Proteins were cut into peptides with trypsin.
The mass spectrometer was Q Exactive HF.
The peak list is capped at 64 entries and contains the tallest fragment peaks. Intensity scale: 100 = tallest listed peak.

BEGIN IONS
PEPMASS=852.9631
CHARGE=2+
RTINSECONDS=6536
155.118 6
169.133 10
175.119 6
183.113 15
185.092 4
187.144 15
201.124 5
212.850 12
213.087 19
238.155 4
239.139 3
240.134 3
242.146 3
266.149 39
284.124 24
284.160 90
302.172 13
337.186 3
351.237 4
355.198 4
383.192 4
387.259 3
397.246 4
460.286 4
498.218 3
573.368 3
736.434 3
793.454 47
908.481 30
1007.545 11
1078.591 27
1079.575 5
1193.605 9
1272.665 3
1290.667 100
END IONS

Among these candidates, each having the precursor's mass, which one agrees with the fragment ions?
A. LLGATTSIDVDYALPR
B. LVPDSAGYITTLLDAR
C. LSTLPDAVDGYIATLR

The answer is LSTLPDAVDGYIATLR, option C.

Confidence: 99%
Annotation:
y1	175.119
y4	460.286
y5	573.368
y6	736.434
y7	793.454
y8	908.481
y9	1007.545
y10	1078.591
y11	1193.605
y12	1290.667
b2	201.124
b3	302.172
y12-H2O	1272.665
b2-H2O	183.113
b3-H2O	284.160
b4-H2O	397.246
PD-CO internal	185.092
PD internal	213.087
PDA internal	284.124
PDAV internal	383.192
PDAVD internal	498.218